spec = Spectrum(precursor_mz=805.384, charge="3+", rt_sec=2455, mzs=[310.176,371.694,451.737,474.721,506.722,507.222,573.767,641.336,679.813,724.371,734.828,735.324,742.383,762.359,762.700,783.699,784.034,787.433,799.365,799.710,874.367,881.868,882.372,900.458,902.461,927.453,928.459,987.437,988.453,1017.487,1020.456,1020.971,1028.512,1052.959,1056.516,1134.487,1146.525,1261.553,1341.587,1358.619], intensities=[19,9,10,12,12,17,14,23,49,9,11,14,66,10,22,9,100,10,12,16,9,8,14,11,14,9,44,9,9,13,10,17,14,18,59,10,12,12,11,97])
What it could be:
- RLQQDTWQPDEDDANRLGEK	90%
Modifications: none
Theoretical neutral mass: 2413.1258 Da
Share of listed intensity explained: 61%
Bonds covered: 9 of 19
Protein: General transcription factor II-I repeat domain-containing protein 1 (Gtf2ird1, Q9JI57)
Organism: Mus musculus
Peak labels:
mz,ion
1358.619,y12
742.383,b6
1056.516,b8
679.813,y12++
928.459,b7
641.336,b5
799.710,precursor-NH3+++
735.324,y13-NH3++
573.767,y10++
902.461,y8
1017.487,y9
799.365,precursor-H2O+++
1146.525,y10
1261.553,y11
900.458,a7
1341.587,y12-NH3
734.828,y13-H2O++
787.433,y7
451.737,y8++
724.371,b6-H2O
371.694,b6++

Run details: The sample originates from Mus musculus. Recorded for this sample: strain: NRAS-mutated mouse melanoma cells; material: cultured melanoma cells; medium: HAM F-12 with 10% fetal bovine serum; extract: anti-ARAF immunoprecipitation, on-bead tryptic digest. The peptides come from proteins digested with trypsin. Spectra were recorded on Q Exactive HF-X using HCD fragmentation.